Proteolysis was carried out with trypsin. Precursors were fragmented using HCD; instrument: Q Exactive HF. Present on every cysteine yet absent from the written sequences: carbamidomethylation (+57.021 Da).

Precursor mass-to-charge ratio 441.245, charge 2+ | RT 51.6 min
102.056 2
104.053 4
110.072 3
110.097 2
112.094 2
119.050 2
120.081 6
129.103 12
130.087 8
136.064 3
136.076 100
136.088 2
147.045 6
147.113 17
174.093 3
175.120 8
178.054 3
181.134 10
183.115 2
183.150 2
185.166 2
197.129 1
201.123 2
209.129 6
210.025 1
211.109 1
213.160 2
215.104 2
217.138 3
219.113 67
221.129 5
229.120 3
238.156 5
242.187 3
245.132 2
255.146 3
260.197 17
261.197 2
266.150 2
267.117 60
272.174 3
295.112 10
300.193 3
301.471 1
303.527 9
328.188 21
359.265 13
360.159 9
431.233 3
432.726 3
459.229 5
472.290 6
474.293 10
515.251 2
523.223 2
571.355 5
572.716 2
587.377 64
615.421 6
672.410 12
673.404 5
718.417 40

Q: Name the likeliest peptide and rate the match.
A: YMLDVLK
Estimated confidence: very high

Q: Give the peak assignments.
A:
mz,ion
136.076,Y immonium
587.377,y5
267.117,a2
718.417,y6
328.188,internal LDV
147.113,y1
260.197,y2
359.265,y3
129.103,y1-H2O
474.293,y4
295.112,b2
360.159,internal MLD
130.087,y1-NH3
459.229,internal MLDV
104.053,M immonium
242.187,y2-H2O
229.120,internal LD
432.726,parent-NH3 2+
217.138,internal ML-CO
213.160,internal VL
245.132,internal ML
523.223,b4
201.123,internal LD-CO
215.104,internal DV
185.166,internal VL-CO

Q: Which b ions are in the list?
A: b2 and b4.

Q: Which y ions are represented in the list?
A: y1, y2, y3, y4, y5 and y6.